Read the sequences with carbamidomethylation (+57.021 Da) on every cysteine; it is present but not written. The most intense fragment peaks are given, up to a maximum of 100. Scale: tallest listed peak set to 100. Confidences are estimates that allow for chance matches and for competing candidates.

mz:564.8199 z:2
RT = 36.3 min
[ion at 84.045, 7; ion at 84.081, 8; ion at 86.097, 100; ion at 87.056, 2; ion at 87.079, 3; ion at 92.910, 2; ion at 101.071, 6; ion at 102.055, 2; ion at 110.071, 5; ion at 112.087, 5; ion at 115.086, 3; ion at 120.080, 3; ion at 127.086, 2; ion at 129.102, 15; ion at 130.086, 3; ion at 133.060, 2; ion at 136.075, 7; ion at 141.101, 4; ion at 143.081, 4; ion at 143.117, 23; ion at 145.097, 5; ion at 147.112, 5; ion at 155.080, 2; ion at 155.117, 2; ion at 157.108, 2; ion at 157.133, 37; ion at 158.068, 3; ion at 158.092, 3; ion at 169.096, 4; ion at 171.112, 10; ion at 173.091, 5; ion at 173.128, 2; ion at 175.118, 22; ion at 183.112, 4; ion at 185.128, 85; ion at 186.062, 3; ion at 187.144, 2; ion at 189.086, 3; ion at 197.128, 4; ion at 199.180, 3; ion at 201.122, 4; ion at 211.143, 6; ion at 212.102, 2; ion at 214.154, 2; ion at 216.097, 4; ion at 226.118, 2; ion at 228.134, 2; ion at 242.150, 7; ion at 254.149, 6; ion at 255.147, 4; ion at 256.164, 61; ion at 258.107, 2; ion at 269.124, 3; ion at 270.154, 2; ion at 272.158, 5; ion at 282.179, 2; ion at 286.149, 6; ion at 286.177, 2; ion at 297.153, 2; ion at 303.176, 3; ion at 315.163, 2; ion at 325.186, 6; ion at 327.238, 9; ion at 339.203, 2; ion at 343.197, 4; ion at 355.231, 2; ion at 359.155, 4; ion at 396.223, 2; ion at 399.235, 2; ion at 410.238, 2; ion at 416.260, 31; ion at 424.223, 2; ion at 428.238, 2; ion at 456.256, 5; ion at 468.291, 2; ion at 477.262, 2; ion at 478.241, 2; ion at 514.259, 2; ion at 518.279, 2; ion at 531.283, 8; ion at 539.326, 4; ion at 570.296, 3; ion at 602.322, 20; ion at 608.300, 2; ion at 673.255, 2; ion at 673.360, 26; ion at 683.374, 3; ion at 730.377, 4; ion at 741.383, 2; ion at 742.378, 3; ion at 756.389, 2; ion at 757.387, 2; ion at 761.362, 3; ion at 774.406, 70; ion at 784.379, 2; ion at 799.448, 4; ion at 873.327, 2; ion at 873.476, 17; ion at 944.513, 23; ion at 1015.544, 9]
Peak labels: {"175.118": "y1 +R", "303.176": "y2 +Q", "416.260": "y3 +I", "531.283": "y4 +D", "602.322": "y5 +A", "673.360": "y6 +A", "774.406": "y7 +T", "873.476": "y8 +V", "944.513": "y9 +A", "1015.544": "y10 +A", "185.128": "b2 +IA", "256.164": "b3 +A", "355.231": "b4 +V", "157.108": "y1-H2O", "158.092": "y1-NH3", "286.149": "y2-NH3", "399.235": "y3-NH3", "514.259": "y4-NH3", "757.387": "y7-NH3", "428.238": "y8-H2O++", "157.133": "a2", "327.238": "a4", "115.086": "int AA-CO", "143.081": "int AA", "145.097": "int TA-CO", "155.080": "int TA-H2O", "173.091": "int TA", "173.128": "int VT-CO", "183.112": "int VT-H2O", "201.122": "int VT", "214.154": "int IQ-CO", "242.150": "int IQ", "258.107": "int AAD", "343.197": "int AAVT", "359.155": "int TAAD", "84.045": "imm(Q-NH3)", "86.097": "imm(L/I)", "101.071": "imm(Q)", "112.087": "imm(R-NH3)"}
Candidates, best first:
1) IAAVTAADIQR (confident)
Precursor mass error: -4.1 ppm; Cleavages seen: 10 of 10; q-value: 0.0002; Neutral mass: 1127.625 Da
Apparently also in the isolation window: IGTLSDAPPVR (2+), giving b2 171.112, b3 272.158, y4 468.291, y5 539.326, y7 741.383

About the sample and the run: The sample comes from Nitrospira moscoviensis. The sample: run type: fraction series; strain: M-1; genome: NZ_CP011801.1; material: cells; medium: NOB mineral salts medium with nitrite; setting: membrane bioreactor, steady state; extract: soluble protein fraction, high pH reversed-phase fractionated; fraction: high pH fraction 3. Protein cleavage by trypsin. Data were collected on Q Exactive.